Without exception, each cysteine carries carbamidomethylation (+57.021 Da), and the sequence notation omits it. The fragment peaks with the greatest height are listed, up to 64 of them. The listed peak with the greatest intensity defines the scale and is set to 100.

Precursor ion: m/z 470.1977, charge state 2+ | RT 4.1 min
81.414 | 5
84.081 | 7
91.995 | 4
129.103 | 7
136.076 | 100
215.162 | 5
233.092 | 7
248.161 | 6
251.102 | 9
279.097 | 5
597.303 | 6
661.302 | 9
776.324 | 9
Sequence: YDM[Oxidation]EHTK
Confidence in the match: high
Mods: oxidation on M3 | Monoisotopic mass: 938.3804 Da | Explained intensity: 88% | Protein's organism: Nasonia vitripennis | Precursor neutral mass: 938.381 Da | Order not shown by the fragments: M3-H5, T6-K7
Ions assigned: 84.081 is imm(K-NH3); 129.103 is y1-H2O+; 136.076 is imm(Y); 248.161 is y2+; 251.102 is a2+; 279.097 is b2+; 597.303 is y5-CH4SO+; 661.302 is y5+; 776.324 is y6+

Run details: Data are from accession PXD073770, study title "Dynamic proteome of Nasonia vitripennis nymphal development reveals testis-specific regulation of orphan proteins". Species of origin: Nasonia vitripennis. Digestion protease: trypsin. Measured on Q Exactive HF.